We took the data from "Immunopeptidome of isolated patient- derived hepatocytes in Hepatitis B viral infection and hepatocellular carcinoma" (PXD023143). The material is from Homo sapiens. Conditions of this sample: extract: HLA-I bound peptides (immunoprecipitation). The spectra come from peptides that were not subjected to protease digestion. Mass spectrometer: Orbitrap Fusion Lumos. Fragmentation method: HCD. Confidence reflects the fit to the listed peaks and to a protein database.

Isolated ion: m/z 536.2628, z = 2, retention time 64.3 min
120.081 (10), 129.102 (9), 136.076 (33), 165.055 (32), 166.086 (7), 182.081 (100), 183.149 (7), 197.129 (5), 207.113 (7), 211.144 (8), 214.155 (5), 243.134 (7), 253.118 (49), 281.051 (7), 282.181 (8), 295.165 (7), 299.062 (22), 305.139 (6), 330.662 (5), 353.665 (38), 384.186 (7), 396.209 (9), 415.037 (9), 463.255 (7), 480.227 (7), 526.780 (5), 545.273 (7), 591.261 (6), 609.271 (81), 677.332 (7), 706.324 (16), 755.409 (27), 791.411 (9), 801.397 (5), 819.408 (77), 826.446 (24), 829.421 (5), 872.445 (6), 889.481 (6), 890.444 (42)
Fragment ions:
mz,ion
182.081,y1
253.118,y2
463.255,y4
480.227,b4
609.271,b5
305.139,b5 2+
706.324,b6
353.665,b6 2+
819.408,b7
890.444,b8
545.273,b5-CH4SO
591.261,b5-H2O
755.409,b7-CH4SO
801.397,b7-H2O
826.446,b8-CH4SO
791.411,a7
183.149,internal PL-CO
211.144,internal PL
282.181,internal PLA
120.081,imm. F
136.076,imm. Y
Ranked matches:
#1 KM[Oxidation]GFEPLAY	very high
PTMs: oxidation on M2 | Mass error: +0.4 ppm | Bond coverage: 5 of 8 | Source protein: 4-hydroxyphenylpyruvate dioxygenase (HPD, P32754) | Position in protein: 39-47 | Organism: Homo sapiens | Order not shown by the fragments: K1-F4